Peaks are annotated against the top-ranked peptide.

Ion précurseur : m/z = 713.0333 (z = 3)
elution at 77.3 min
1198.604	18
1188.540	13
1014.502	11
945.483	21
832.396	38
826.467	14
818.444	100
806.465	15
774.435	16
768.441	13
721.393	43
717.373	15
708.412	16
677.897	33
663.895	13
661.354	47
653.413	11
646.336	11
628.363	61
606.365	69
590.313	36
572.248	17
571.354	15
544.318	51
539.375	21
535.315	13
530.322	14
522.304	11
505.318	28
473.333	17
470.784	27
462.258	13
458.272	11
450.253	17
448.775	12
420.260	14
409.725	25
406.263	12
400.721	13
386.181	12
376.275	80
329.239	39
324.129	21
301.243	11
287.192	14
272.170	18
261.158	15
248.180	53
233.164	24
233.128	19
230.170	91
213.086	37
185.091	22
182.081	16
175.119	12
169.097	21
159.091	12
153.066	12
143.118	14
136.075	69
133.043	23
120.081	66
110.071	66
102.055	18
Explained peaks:
376.275 → y1
505.318 → y2
606.365 → y3
721.393 → y4
818.444 → y5
409.725 → y5^2
261.158 → b2
646.336 → b5
717.373 → b6
832.396 → b7
945.483 → b8
400.721 → y5-H2O^2
1188.540 → b10-H2O
233.164 → a2
324.129 → internal HAD
386.181 → internal TFH
102.055 → immonium E
110.071 → immonium H
120.081 → immonium F
133.043 → immonium C(cam)
230.170 → whole tag
Proposed peptides:
#1 LFTFHADIC[+57.0215]TLPDTEK[+229.1629] - 99%
Mods: carbamidomethylation on C9 and a TMT 6/10/11-plex tag on K16
Molecular formula: C94[13C]4H150N21[15N]O29S
Error: +0.8 ppm
Share of listed intensity explained: 46%
Backbone bonds with an ion: 10 of 15
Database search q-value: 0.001
Species: Bos taurus
Order not fixed by the main ion series: L1-F2, T3-H5, C9-L11

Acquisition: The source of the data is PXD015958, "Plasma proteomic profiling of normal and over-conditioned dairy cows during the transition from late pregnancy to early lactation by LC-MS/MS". The sample comes from Bos taurus. The study asks how the plasma proteome of dairy cows changes during the transition from late pregnancy to early lactation, and whether it differs between over-conditioned (high body condition score) and normal cows. Plasma from 5 cows per group at days -49, +7 and +21 relative to calving was measured by TMT 10plex quantitative proteomics, with a pooled internal standard in each plex. Conditions of this sample: strain: Holstein; material: blood plasma. The protein sample was treated with trypsin for digestion. Data acquired on Q Exactive Plus.